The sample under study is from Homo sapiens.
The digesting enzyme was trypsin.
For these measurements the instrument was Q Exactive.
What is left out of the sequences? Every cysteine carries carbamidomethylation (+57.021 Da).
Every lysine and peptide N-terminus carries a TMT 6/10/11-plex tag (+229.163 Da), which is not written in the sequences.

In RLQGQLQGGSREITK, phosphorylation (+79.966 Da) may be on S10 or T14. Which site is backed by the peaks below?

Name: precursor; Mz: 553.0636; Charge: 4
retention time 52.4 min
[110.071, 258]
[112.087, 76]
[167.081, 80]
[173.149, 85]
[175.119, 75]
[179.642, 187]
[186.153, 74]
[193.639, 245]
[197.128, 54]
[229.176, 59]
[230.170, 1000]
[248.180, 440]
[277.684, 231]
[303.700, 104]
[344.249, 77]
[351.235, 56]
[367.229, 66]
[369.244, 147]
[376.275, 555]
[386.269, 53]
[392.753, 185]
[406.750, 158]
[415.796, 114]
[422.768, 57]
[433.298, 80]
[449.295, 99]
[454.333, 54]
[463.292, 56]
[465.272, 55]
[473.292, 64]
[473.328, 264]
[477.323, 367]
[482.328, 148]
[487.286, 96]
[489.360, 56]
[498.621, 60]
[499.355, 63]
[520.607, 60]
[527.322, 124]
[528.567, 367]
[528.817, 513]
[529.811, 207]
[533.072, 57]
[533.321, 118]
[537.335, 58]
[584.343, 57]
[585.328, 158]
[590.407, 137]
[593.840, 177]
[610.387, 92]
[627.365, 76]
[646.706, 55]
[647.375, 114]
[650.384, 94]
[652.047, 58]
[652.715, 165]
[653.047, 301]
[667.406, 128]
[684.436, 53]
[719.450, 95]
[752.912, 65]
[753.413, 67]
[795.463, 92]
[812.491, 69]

The site is S10, that is, RLQGQLQGGS[Phospho]REITK. There is a fit between y2 at 477.323, y3 at 590.407 and y4 at 719.450 and S10, and none between y2 at 477.323, y3 at 590.407 and y4 at 719.450 and T14.

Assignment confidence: 99%
Fragment annotation: 230.170 tag ion, 376.275 y1, 528.817 precursor-H3PO4^4+ M+1, 477.323 y2, 528.567 precursor-H3PO4^4+, 193.639 b1^2+, 529.811 y8-H3PO4^2+, 593.840 y9-H3PO4^2+, 406.750 b5^2+, 482.328 b2-NH3, 590.407 y3, 667.406 b4-NH3, 527.322 b7^2+, 719.450 y4, 650.384 y10-H3PO4^2+, 795.463 b5-NH3, 610.387 b3-NH3, 112.087 Imm-R-NH3, 812.491 b5, 499.355 b2, 584.343 b9^2+, 463.292 b6^2+, 684.436 b4, 386.269 b1